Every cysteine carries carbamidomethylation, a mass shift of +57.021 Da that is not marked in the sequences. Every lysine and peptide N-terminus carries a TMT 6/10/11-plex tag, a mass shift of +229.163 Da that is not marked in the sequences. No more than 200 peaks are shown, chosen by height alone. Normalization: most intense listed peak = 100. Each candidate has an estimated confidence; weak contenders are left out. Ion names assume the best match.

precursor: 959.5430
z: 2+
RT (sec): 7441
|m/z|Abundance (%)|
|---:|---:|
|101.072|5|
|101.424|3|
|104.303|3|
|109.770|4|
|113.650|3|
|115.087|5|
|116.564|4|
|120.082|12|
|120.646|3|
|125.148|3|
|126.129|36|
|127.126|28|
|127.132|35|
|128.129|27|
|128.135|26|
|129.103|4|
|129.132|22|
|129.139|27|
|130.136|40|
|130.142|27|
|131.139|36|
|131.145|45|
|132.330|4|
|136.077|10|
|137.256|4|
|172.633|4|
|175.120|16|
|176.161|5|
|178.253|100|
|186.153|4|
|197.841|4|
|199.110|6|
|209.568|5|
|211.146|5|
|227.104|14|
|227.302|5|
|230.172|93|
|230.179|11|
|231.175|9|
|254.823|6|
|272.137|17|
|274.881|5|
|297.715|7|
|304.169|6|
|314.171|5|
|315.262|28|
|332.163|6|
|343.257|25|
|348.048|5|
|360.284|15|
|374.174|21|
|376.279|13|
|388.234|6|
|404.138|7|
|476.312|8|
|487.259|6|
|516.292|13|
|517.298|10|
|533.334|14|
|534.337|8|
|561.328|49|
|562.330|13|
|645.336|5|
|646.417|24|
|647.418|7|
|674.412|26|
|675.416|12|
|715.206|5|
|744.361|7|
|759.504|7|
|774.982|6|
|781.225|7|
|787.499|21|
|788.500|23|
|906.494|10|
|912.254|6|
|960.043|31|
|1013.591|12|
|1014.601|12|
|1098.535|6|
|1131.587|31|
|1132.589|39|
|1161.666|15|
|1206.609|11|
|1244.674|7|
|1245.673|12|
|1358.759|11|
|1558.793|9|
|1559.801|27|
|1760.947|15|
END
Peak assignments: y1 +R 175.120, y3 +VN 388.234, y4 +Q 516.292, y5 +E 645.336, y9 1131.587, y10 +L 1244.674, b1 +I 343.257, b2 +W[Dioxidation] 561.328, b3 +I 674.412, b4 +L 787.499, b6 +PE 1013.591, y2-NH3 272.137, y12-NH3 1558.793, a1 315.262, a2 533.334, a3 646.417, a4 759.504, internal-PEF 374.174, internal-LPEF 487.259, internal-PEFIEQ 744.361, imm. Q 101.072, imm. F 120.082, whole tag 230.172, reporter ion 126.129, reporter ion 127.126, reporter ion 127.132, reporter ion 128.129, reporter ion 128.135, reporter ion 129.132, reporter ion 129.139, reporter ion 130.136, reporter ion 130.142, reporter ion 131.139, reporter ion 131.145, whole tag isotope 231.175, a2 isotope 534.337, b2 isotope 562.330, a3 isotope 647.418, b3 isotope 675.416, b6 isotope 1014.601, y9 isotope 1132.589
Leading candidate: IW[Dioxidation]ILPEFIEQVNR
Probability: 90%
Modified residues: dioxidation on W2 | Formula: C87[13C]4H141N20[15N]O24 | Precursor error: +7.9 ppm | Bond coverage: 9 of 12 | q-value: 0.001 | From protein: Uncharacterized protein (Dhaf_0837, B8FX14) | Stretches of unproven order: P5-E6, F7-I8, V11-N12

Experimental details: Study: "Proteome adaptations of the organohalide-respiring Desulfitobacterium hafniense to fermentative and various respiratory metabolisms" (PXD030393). Taxon: Desulfitobacterium hafniense DCB-2. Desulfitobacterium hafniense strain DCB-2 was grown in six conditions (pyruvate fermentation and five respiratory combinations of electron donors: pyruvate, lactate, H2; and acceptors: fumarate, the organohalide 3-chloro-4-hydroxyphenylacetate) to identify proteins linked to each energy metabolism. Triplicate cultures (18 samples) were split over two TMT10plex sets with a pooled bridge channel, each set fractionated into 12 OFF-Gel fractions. The sample: strain: DCB-2; material: cells; extract: OFF-Gel peptide fraction; fraction: 01. The protein sample was treated with trypsin for digestion. Which instrument and fragmentation? Orbitrap Fusion Lumos and HCD.